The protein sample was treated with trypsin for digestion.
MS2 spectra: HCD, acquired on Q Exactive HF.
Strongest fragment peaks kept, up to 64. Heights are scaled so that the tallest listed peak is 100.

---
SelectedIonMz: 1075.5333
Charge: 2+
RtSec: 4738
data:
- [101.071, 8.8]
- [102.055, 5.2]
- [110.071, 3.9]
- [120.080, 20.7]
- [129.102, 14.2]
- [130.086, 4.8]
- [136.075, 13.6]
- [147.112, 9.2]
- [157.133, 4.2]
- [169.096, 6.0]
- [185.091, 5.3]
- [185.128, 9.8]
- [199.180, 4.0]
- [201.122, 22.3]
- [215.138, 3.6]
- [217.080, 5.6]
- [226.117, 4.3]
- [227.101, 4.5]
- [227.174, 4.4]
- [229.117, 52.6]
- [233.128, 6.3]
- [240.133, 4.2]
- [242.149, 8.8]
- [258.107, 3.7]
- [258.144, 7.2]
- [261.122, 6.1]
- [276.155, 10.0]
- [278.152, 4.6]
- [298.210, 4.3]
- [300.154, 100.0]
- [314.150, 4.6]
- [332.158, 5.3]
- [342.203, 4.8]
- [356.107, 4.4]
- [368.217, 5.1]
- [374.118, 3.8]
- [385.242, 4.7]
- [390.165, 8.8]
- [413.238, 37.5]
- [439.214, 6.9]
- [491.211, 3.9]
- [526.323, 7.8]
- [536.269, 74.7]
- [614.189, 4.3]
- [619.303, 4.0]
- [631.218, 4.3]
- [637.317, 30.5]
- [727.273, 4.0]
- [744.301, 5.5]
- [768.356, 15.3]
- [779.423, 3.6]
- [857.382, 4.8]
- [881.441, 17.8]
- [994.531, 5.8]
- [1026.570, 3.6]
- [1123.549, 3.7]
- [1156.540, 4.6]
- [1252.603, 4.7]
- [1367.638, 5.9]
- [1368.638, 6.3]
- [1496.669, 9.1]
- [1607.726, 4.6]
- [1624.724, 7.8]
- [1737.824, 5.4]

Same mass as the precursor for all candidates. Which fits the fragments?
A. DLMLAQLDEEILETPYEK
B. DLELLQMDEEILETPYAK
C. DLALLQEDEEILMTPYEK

C, sequence DLALLQEDEEILMTPYEK.

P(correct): 0.99
Marked peaks:
101.071: imm Q
102.055: imm E
129.102: y1-H2O
130.086: y1-NH3
136.075: imm Y
147.112: y1
157.133: int LA-CO
185.128: int LA
199.180: int LL-CO
201.122: a2
227.174: int LL
229.117: b2
233.128: int PY-CO
242.149: int LQ
258.107: int QE
258.144: y2-H2O
261.122: int PY
276.155: y2
298.210: int LAL
300.154: b3
356.107: int EDE-H2O
374.118: int EDE
385.242: a4
390.165: int PYE
413.238: b4
439.214: y3
491.211: int TPYE
526.323: b5
536.269: y4
619.303: y5-H2O
637.317: y5
768.356: y6
881.441: y7
994.531: y8
1123.549: y9
1156.540: b10
1252.603: y10
1367.638: y11
1368.638: y11 M+1
1496.669: y12
1607.726: y13-NH3
1624.724: y13
1737.824: y14